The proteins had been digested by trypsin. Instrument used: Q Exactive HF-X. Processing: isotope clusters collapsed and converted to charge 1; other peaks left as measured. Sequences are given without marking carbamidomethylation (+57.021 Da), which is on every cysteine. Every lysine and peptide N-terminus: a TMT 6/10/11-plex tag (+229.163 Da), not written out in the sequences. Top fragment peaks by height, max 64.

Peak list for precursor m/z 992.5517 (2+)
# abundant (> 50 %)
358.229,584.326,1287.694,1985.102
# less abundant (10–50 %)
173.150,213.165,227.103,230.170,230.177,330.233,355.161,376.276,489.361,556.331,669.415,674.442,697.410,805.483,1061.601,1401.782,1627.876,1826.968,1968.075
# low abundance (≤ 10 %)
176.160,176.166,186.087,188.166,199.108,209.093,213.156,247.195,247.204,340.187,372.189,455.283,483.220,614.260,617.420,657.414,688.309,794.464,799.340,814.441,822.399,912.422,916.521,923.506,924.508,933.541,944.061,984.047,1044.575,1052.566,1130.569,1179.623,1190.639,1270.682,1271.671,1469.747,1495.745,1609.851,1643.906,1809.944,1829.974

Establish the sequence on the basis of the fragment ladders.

In neutral form, the 2+ precursor at m/z 992.5517 has a mass of 1983.089 Da.

The y series is read from the C-terminus and starts from water plus a proton (19.018):
y1 376.276: +357.258 = K(+229.16)
y2 489.361: +113.085 = L/I
y3 617.420: +128.059 = Q
y4 674.442: +57.022 = G
y5 805.483: +131.041 = M
y6 933.541: +128.058 = Q
y7 1061.601: +128.060 = Q
y8 1190.639: +129.038 = E
y9 1287.694: +97.055 = P
The gap from the last y ion to the whole peptide (MH+) is 696.40, which corresponds to an open gap

The b ions, taken from the N-terminus, build up from a proton (1.007):
b1 358.229: +357.222 = Q with the terminal +229.16
b2 455.283: +97.054 = P
b3 584.326: +129.043 = E
b4 697.410: +113.084 = L/I
b5 794.464: +97.054 = P
b6 923.506: +129.042 = E
b8 1179.623: +256.117 = a gap consistent with Q + Q
b ion 1495.745: +316.122 = a gap consistent with C(+57.02) + R
From the last b ion to the whole peptide (MH+ - H2O): 470.34 = a gap consistent with K(+229.16) + L/I

Matched to QPELPEQQMGQLK, 1983.086 Da calc. The masses do not tell L from I, so that choice is not read from the ladders.

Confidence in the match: 0.99
Interpreted peaks:
186.09	int(GQ)
199.11	int(PE-CO)
209.09	int(PE-H2O)
227.10	int(PE)
230.17	tag ion
330.23	a1
340.19	int(PEL)
355.16	int(PEQ)
358.23	b1
376.28	y1
455.28	b2
483.22	int(PEQQ)
489.36	y2
556.33	a3
584.33	b3
614.26	int(PEQQM)
617.42	y3
657.41	y4-NH3
669.42	a4
674.44	y4
697.41	b4
794.46	b5
805.48	y5
916.52	y6-NH3
923.51	b6
933.54	y6
984.05	prec-NH3 2+
1044.58	y7-NH3
1061.60	y7
1179.62	b8
1190.64	y8
1287.69	y9
1495.75	b11
1609.85	y12-NH3